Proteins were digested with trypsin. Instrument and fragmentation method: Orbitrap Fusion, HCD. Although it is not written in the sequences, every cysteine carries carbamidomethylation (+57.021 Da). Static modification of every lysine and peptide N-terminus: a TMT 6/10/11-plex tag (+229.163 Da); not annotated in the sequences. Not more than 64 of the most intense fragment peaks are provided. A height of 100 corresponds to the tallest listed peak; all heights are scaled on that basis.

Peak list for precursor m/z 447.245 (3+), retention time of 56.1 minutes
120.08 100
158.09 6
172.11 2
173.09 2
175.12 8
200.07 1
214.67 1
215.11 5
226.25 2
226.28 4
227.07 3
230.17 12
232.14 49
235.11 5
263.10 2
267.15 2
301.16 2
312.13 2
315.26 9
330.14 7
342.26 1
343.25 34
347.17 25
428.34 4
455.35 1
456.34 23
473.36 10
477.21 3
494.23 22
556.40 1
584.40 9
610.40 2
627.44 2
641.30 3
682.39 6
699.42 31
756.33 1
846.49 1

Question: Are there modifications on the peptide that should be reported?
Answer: Yes, record deamidation on N7.

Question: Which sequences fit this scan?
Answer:
1. LLQDFFN[Deamidated]GR [near certain]

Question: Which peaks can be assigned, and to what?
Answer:
imm(F)	120.08
y1-NH3	158.09
y1	175.12
y2-NH3	215.11
intact tag	230.17
y2	232.14
internal DF-CO	235.11
internal DF	263.10
a1	315.26
y3-NH3	330.14
b1	343.25
y3	347.17
a2	428.34
b2	456.34
y4-NH3	477.21
y4	494.23
a3	556.40
b3	584.40
y5	641.30
b4-NH3	682.39
b4	699.42
y6	756.33
b5	846.49